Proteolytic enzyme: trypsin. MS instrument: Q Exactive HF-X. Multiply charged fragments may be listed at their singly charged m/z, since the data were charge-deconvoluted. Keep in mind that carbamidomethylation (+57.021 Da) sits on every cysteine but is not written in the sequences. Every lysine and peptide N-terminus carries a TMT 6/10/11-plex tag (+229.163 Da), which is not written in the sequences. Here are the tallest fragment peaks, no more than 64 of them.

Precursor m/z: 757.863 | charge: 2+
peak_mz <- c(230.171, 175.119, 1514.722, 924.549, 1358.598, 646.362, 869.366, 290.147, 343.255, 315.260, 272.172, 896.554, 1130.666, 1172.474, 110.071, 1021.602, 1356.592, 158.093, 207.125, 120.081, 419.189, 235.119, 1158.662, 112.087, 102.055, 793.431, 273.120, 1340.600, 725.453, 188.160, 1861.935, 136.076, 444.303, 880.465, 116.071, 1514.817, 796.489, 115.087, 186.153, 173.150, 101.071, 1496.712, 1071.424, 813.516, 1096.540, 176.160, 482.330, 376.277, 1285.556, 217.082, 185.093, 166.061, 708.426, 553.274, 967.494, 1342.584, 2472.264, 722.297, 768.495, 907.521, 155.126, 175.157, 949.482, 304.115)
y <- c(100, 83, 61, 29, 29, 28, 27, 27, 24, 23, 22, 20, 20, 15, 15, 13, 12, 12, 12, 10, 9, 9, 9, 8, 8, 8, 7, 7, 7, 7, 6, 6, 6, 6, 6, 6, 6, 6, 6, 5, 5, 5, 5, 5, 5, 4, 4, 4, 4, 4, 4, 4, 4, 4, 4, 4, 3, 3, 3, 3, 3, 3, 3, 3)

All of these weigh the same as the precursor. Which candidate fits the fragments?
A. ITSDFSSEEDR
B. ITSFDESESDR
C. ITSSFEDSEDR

Best fit: A
Tally of matched b and y ions: 15 for A, 9 for B and 9 for C.

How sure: confident, 99%
Fragment matches:
- y1, 175.119
- y2, 290.147
- y3, 419.189
- y6, 722.297
- y7, 869.366
- y9, 1071.424
- y10, 1172.474
- b1, 343.255
- b2, 444.303
- b4, 646.362
- b5, 793.431
- b6, 880.465
- b7, 967.494
- b8, 1096.540
- b10, 1340.600
- y1-NH3, 158.093
- y2-NH3, 273.120
- b7-H2O, 949.482
- a1, 315.260
- precursor, 1514.722
- int(TSD), 304.115
- imm E, 102.055
- imm R-NH3, 112.087
- imm F, 120.081
- whole tag, 230.171